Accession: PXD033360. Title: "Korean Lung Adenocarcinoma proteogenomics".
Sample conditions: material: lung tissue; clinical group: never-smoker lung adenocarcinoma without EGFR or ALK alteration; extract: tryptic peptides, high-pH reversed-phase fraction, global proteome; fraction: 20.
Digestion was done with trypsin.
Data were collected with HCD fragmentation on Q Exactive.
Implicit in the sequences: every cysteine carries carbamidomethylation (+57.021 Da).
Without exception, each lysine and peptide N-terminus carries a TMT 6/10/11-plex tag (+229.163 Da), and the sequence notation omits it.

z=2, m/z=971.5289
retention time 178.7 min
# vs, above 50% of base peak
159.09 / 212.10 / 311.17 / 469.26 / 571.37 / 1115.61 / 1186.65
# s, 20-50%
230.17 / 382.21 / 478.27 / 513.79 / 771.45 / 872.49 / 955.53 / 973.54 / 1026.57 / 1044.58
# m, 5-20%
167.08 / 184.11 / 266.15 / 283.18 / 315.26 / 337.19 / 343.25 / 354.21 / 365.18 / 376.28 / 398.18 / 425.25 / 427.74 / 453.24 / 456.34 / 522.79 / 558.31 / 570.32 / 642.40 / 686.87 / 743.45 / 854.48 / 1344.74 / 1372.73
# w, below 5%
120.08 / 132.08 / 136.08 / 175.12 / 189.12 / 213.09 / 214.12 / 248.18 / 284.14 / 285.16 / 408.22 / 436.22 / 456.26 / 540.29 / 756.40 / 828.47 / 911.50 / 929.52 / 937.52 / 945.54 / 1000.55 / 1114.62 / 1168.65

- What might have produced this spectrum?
    LIDAETTAAAWPNVAAV | 99%

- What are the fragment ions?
  m/z 189.12: y2 +AV
m/z 570.32: y6
m/z 756.40: y7 +W
m/z 343.25: b1 +L
m/z 456.34: b2 +I
m/z 571.37: b3 +D
m/z 642.40: b4 +A
m/z 771.45: b5 +E
m/z 872.49: b6 +T
m/z 973.54: b7 +T
m/z 1044.58: b8 +A
m/z 1115.61: b9 +A
m/z 1186.65: b10 +A
m/z 1372.73: b11 +W
m/z 854.48: b6-H2O
m/z 955.53: b7-H2O
m/z 1026.57: b8-H2O
m/z 1168.65: b10-H2O
m/z 315.26: a1
m/z 743.45: a5
m/z 945.54: a7
m/z 1344.74: a11
m/z 184.11: PN-CO internal
m/z 212.10: PN internal
m/z 214.12: NV internal
m/z 284.14: WP internal
m/z 285.16: NVA internal
m/z 311.17: PNV internal
m/z 382.21: PNVA internal
m/z 398.18: WPN internal
m/z 453.24: PNVAA internal
m/z 159.09: imm(W)
m/z 230.17: tag ion

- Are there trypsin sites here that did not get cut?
  No.

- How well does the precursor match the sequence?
  The theoretical m/z is 971.5278, which gives an error of +1.1 ppm.